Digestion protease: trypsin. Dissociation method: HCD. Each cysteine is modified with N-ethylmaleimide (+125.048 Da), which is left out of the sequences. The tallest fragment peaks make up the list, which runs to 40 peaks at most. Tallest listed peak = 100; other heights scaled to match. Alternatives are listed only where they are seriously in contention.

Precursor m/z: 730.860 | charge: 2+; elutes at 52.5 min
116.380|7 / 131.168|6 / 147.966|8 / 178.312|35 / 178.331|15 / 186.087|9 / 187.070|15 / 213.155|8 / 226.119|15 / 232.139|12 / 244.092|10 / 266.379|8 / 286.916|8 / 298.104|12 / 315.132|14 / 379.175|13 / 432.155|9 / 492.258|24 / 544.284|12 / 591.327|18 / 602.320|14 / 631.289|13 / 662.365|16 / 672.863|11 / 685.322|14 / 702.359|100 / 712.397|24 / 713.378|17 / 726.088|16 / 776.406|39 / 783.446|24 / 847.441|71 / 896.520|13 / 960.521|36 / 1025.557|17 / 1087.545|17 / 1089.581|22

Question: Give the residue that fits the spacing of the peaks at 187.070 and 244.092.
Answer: The gap equals 57.022 and corresponds to glycine (G), which has a residue mass of 57.021.

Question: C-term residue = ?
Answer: R, arginine.

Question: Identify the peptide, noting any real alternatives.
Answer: GEGQELANAVIM(+15.99)GR (99%)

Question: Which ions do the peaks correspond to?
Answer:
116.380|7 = n/a / 131.168|6 = n/a / 147.966|8 = n/a / 178.312|35 = n/a / 178.331|15 = n/a / 186.087|9 = int(GQ) / 187.070|15 = b2 / 213.155|8 = n/a / 226.119|15 = n/a / 232.139|12 = y2 / 244.092|10 = b3 / 266.379|8 = n/a / 286.916|8 = n/a / 298.104|12 = n/a / 315.132|14 = int(EGQ) / 379.175|13 = y3 / 432.155|9 = n/a / 492.258|24 = y4 / 544.284|12 = n/a / 591.327|18 = y5 / 602.320|14 = n/a / 631.289|13 = n/a / 662.365|16 = y6 / 672.863|11 = n/a / 685.322|14 = b7 / 702.359|100 = y13(2+) / 712.397|24 = n/a / 713.378|17 = n/a / 726.088|16 = n/a / 776.406|39 = y7 / 783.446|24 = y8-CH4SO / 847.441|71 = y8 / 896.520|13 = n/a / 960.521|36 = y9 / 1025.557|17 = n/a / 1087.545|17 = n/a / 1089.581|22 = y10

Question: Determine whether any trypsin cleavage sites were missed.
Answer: The peptide contains none.

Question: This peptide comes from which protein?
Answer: BY PROTMAP: gi|342319919|gb|EGU11864.1| Pre-mRNA-processing ATP-dependent RNA helicase PRP5 [Rhodotorula glutinis ATCC 204091] (FGENESH: predicted gene_2.226, A0A0K3CDE0, Rhodotorula toruloides), residues 1355 to 1368 (other genes whose proteins hold it: 2).

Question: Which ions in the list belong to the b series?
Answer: b2, b3 and b7.